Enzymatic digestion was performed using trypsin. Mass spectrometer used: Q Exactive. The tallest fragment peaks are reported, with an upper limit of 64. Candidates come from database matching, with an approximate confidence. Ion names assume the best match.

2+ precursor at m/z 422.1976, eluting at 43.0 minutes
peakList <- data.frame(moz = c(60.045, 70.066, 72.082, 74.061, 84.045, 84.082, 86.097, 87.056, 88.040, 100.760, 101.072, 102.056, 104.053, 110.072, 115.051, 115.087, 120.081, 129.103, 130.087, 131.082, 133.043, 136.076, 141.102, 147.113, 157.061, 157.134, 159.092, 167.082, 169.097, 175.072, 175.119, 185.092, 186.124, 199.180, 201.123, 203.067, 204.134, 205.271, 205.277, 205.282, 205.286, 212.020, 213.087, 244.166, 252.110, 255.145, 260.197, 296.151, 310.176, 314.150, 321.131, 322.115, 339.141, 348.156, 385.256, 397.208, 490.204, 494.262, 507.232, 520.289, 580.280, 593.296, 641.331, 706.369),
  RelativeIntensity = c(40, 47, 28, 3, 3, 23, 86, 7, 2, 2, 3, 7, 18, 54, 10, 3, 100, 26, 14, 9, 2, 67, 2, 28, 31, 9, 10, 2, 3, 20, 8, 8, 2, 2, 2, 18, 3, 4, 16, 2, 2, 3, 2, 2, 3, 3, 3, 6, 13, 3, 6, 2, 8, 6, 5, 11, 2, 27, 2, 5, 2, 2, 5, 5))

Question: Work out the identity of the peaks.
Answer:
y1 +K 147.113
y2 +Y 310.176
y3 +S 397.208
y4 +P 494.262
y5 +F 641.331
b2 +SD 203.067
y1-18 129.103
y1-17 130.087
a1 60.045
a2 175.072
int(PS-18) 167.082
int(PS) 185.092
int(PSY) 348.156
Imm-P 70.066
Imm-K-17 84.082
Imm-D 88.040
Imm-F 120.081
Imm-Y 136.076

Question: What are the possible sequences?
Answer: SDFPSYK
Conf.: high, 98%

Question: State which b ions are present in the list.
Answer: b2.